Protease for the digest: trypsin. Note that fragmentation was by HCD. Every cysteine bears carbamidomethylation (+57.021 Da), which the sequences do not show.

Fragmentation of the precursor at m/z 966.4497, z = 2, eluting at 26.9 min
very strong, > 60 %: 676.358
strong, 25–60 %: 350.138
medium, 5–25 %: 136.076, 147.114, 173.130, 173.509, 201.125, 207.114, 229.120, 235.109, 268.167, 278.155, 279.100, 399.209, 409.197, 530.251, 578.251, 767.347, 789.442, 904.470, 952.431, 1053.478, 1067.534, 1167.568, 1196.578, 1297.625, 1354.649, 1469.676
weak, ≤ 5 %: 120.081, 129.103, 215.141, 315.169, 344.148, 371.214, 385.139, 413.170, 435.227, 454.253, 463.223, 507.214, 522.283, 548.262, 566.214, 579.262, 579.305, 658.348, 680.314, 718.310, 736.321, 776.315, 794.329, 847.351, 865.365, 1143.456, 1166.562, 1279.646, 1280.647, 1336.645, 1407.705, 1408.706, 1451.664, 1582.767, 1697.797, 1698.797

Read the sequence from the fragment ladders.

Charge 2+ and m/z 966.4497 put the neutral mass of the precursor at 1930.885 Da.

y ions, from the C-terminus, starting at water plus a proton (19.018):
y1 147.114: +128.096 = K
y2 278.155: +131.041 = M
y3 409.197: +131.042 = M
y4 522.283: +113.086 = L/I
y5 579.305: +57.022 = G
y6 676.358: +97.053 = P
y7 789.442: +113.084 = L/I
y8 904.470: +115.028 = D
y9 1067.534: +163.064 = Y
y10 1196.578: +129.044 = E
y11 1297.625: +101.047 = T
y12 1354.649: +57.024 = G
y13 1469.676: +115.027 = D
y14 1582.767: +113.091 = L/I
y15 1697.797: +115.030 = D
Subtract the last y ion from the whole peptide (MH+): 234.10 = maybe A + Y, or F + S, or H + P; order not shown

Reading from the N-terminal end, the b series starts at a proton (1.007):
b2 235.109: +234.102 = maybe A + Y, or F + S, or H + P; order not shown
b3 350.138: +115.029 = D
b4 463.223: +113.085 = L/I
b5 578.251: +115.028 = D
b7 736.321: +158.070 = maybe A + S, or G + T; order not shown
b8 865.365: +129.044 = E
b10 1143.456: +278.091 = maybe D + Y, or F + M, or M + M(+15.99); order not shown

Result: (234.102 Da)DLDGTEYDLPGLMMK, incomplete where a mass is shown. Leu and Ile weigh the same, so both are written L.

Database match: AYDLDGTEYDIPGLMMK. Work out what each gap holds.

AY accounts for the 234.102 gap (calc. 234.100).
Calculated mass 1930.869 Da; observed 1930.885 Da.

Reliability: near certain, 99%
Annotation:
147.114 y1
278.155 y2
409.197 y3
522.283 y4
579.305 y5
676.358 y6
789.442 y7
904.470 y8
1067.534 y9
1196.578 y10
1297.625 y11
1354.649 y12
1469.676 y13
1582.767 y14
1697.797 y15
235.109 b2
350.138 b3
463.223 b4
578.251 b5
736.321 b7
865.365 b8
1143.456 b10
129.103 y1-H2O
1336.645 y12-H2O
1451.664 y13-H2O
718.310 b7-H2O
847.351 b8-H2O
207.114 a2
435.227 a4
201.125 internal DL-CO
229.120 internal DL
268.167 internal IPG
279.100 internal YD
344.148 internal DLD
399.209 internal PGLM
507.214 internal YDLD
530.251 internal PGLMM
136.076 imm. Y
1698.797 y15 M+1